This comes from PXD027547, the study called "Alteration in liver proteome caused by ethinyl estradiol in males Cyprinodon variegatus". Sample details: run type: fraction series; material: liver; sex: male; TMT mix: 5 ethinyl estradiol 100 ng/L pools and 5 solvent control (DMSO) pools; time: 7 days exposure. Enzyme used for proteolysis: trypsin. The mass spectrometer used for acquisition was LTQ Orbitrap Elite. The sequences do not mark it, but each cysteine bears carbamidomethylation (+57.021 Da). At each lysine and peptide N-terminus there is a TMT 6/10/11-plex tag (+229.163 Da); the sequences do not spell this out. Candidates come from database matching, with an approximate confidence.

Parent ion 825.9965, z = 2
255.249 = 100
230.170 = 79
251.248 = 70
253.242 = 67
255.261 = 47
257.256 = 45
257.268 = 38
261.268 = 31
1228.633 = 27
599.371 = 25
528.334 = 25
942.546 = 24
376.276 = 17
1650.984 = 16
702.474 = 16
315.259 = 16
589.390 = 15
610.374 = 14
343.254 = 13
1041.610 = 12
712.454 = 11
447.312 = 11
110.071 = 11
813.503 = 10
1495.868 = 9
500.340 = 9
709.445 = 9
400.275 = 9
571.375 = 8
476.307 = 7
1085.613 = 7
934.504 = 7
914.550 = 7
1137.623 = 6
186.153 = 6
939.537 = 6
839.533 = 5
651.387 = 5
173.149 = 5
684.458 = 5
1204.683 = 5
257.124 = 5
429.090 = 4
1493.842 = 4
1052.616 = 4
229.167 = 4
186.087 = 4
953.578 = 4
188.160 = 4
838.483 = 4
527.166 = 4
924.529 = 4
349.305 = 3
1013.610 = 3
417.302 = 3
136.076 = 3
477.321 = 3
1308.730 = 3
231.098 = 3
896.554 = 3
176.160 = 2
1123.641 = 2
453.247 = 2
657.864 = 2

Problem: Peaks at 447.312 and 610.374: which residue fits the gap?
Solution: Subtraction gives 163.062, which matches the residue mass of tyrosine (Y) (163.063).

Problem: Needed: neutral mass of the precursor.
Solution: The m/z less the proton mass (1.00728), all multiplied by 2, is 1649.978 Da.

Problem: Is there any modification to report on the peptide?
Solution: No, nothing to report.

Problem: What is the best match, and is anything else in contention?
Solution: LGQALTEVYAK [99%]

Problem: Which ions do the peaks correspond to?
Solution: 376.28 = y1 +K, 447.31 = y2 +A, 610.37 = y3 +Y, 709.45 = y4 +V, 838.48 = y5 +E, 939.54 = y6 +T, 1052.62 = y7 +L, 1308.73 = y10 +GQA, 343.25 = b1 +L, 400.28 = b2 +G, 528.33 = b3 +Q, 599.37 = b4 +A, 712.45 = b5 +L, 813.50 = b6 +T, 942.55 = b7 +E, 1041.61 = b8 +V, 1204.68 = b9 +Y, 924.53 = b7-H2O, 315.26 = a1, 500.34 = a3, 571.38 = a4, 684.46 = a5, 914.55 = a7, 1650.98 = p, 257.12 = internal-GQA, 136.08 = Imm-Y, 230.17 = whole tag

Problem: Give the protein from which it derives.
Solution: Vigilin (A0A3Q2GMX5), residues 351 to 361.